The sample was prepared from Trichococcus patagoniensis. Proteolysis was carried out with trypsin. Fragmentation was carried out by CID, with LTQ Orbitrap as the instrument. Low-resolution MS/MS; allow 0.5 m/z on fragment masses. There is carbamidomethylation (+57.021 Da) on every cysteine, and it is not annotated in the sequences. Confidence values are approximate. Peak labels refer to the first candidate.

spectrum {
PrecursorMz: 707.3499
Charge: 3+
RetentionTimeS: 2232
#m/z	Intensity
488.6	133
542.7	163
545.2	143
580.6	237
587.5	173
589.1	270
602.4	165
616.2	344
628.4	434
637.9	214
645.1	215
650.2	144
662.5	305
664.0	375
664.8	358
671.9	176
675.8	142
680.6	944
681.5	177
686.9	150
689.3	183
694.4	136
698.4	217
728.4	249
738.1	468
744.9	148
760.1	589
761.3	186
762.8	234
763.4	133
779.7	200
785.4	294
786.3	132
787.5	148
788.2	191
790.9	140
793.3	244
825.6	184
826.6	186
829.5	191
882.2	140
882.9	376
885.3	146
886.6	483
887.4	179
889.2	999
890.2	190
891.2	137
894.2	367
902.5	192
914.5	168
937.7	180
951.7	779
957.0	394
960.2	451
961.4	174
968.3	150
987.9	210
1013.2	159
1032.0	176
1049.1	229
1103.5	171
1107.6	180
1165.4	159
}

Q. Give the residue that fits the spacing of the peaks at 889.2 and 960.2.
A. Between the peaks lies a gap of 71.0, matching alanine (A), for which the residue mass is 71.0.

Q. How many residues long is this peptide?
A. Number of residues: 19.

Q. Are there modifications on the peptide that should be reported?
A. No, none to report.

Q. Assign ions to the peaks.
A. 545.2 (b5 or y10-H2O²⁺), 580.6 (b10²⁺), 616.2 (b11²⁺), 645.1 (y6), 664.0 (y12²⁺), 680.6 (b12²⁺), 738.1 (b13²⁺ or y13²⁺), 760.1 (y7), 761.3 (y7 isotope), 788.2 (y14²⁺), 793.3 (b7), 886.6 (y16²⁺), 889.2 (y8), 890.2 (y8 isotope), 902.5 (b16²⁺), 951.7 (b17²⁺), 960.2 (y9), 1013.2 (b9), 1032.0 (y18²⁺)

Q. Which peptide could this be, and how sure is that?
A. GKYPVTFYGFAEDNDVVAK, 0.99

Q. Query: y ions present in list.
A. y6, y7, y8, y9, y12, y14, y16 and y18.

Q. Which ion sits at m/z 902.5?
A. Peak m/z 902.5 -> b16²⁺: the first 16 residues (GKYPVTFYGFAEDNDV), charge 2+.